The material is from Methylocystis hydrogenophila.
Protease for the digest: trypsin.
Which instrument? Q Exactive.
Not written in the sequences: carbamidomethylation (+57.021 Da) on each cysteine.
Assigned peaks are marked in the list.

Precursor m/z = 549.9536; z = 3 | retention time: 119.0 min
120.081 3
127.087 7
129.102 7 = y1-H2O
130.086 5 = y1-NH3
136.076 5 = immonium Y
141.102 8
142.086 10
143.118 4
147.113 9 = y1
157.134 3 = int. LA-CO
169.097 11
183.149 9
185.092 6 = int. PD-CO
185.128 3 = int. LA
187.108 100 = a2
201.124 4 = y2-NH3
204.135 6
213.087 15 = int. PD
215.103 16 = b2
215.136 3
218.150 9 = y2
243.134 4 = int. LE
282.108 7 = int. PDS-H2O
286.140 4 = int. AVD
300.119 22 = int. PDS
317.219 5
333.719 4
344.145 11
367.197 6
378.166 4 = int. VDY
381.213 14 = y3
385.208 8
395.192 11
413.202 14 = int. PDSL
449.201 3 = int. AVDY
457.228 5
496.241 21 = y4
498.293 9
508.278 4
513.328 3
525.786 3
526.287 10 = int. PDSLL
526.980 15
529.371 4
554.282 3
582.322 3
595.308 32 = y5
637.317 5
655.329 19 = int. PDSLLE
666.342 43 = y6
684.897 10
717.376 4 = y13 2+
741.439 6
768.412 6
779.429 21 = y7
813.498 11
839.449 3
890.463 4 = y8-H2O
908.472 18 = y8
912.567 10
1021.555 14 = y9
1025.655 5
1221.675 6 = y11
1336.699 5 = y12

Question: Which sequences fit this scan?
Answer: DVPDSLLELAVDYAK - very high, 99%
Probable co-eluting peptide: APIDDLLVFHLVLGK (3+), giving 169.097 = b2 | 204.135 = y2 | 317.219 = y3 | 529.371 = y5 | 813.498 = y7 | 912.567 = y8 | 1025.655 = y9